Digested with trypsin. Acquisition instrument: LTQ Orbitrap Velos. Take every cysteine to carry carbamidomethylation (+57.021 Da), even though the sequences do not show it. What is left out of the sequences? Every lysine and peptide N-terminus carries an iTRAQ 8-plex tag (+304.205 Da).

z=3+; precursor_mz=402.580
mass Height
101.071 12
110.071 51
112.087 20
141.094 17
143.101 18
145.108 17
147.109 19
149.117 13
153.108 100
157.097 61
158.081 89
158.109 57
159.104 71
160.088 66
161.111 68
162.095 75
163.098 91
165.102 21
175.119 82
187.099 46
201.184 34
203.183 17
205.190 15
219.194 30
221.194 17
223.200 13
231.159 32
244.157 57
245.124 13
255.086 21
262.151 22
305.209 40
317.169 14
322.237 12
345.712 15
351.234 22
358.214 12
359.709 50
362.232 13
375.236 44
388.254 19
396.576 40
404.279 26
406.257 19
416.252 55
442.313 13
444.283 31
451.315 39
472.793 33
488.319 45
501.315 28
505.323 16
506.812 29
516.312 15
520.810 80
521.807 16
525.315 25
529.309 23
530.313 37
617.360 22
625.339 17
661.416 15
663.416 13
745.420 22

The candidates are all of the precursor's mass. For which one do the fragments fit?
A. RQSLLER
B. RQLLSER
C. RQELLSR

C, that is, RQELLSR. Matching the b and y ions to the spectrum gives 5 for A, 5 for B and 11 for C.

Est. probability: 0.99
What each peak is: 101.07 (immonium Q); 112.09 (immonium R-NH3); 175.12 (y1); 231.16 (b1++); 245.12 (y2-NH3); 262.15 (y2); 358.21 (y3-NH3); 359.71 (b3++); 375.24 (y3); 396.58 (prec-H2O+++); 416.25 (b4++); 472.79 (b5++); 488.32 (y4); 516.31 (b6++); 617.36 (y5); 745.42 (y6)